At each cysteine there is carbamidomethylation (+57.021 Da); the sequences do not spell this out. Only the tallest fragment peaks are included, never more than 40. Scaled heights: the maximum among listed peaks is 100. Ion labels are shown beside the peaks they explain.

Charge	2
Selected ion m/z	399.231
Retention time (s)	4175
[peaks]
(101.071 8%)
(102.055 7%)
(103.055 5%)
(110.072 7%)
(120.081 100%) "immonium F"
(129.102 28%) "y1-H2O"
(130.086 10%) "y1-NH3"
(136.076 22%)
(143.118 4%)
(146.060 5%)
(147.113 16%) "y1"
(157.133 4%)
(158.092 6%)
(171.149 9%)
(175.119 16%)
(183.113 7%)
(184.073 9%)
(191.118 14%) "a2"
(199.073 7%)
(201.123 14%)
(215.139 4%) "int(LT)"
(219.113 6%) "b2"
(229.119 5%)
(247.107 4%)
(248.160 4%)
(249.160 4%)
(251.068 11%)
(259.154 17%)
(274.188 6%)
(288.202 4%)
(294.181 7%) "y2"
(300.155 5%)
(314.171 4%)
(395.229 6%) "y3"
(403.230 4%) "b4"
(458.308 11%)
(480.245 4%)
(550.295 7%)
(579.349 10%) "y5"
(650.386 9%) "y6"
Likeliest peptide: FAALTFK (confident, 98%)
Modifications: none; Chemical formula: C40H60N8O9; Share of listed intensity explained: 50%; Backbone bonds with an ion: 5 of 6; Species: Chlorella vulgaris; Residues the ladder does not order: A3-L4

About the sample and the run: Taxonomy: Chlorella vulgaris. The sample: material: whole cells; treatment: spark discharge; extract: pellet; time: directly processed. Digest: trypsin. The peptide ions were fragmented by HCD; the mass spectrometer was Q Exactive.